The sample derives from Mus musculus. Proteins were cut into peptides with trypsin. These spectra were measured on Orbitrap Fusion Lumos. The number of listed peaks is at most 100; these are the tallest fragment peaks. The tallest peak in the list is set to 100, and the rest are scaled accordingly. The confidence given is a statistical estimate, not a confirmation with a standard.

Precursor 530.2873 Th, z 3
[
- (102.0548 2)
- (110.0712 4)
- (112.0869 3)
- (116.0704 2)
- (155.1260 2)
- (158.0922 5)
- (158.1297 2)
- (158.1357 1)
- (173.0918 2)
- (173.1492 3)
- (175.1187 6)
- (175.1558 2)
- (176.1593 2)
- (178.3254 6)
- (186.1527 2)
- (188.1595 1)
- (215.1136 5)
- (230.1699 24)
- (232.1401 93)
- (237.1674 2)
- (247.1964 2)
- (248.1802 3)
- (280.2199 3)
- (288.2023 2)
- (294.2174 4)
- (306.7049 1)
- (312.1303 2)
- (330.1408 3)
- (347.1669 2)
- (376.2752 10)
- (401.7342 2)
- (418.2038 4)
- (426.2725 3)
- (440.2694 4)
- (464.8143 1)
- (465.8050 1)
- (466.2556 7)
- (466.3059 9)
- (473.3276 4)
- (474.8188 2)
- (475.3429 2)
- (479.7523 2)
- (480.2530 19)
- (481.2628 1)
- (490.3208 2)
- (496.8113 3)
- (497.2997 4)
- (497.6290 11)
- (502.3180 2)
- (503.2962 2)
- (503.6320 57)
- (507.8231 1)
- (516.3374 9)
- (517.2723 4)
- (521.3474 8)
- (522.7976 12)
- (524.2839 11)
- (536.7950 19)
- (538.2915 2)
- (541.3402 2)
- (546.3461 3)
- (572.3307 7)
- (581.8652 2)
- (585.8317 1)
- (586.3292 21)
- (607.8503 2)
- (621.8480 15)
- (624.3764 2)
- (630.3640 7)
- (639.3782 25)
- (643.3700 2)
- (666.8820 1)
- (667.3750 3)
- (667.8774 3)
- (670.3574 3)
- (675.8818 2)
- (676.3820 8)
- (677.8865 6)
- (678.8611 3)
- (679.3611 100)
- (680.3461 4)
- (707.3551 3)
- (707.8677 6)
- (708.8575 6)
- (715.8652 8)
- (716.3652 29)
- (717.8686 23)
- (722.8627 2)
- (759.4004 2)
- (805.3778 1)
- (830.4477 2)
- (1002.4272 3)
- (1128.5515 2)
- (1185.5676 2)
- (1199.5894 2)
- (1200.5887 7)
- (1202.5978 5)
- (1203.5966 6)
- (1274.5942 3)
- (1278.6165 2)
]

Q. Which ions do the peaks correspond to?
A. 175.12 = y1, 232.14 = y2, 347.17 = y3, 418.20 = y4, 517.27 = y5, 759.40 = y7, 1002.43 = y8, 294.22 = b1++, 480.25 = b3++, 536.80 = b4++, 586.33 = b5++, 621.85 = b6++, 679.36 = b7++, 707.87 = b8++, 158.09 = y1-NH3, 215.11 = y2-NH3, 330.14 = y3-NH3, 670.36 = b7-H2O++, 497.63 = prec-H3PO4+++, 524.28 = prec-H2O+++, 102.05 = imm. E, 112.09 = imm. R-NH3, 230.17 = cleaved tag

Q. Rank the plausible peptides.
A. (tmt)-K(tmt)Y(ph)EIVADGR, near certain

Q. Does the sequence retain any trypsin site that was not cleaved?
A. Missed after K1; count 1.

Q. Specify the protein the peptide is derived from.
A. Titin (Ttn, A2ASS6), residues 14118 to 14126.

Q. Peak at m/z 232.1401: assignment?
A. The identity of the m/z 232.1401 peak is y2: the last 2 residues (GR), charge 1+.

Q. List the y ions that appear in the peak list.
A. y1, y2, y3, y4, y5, y7 and y8.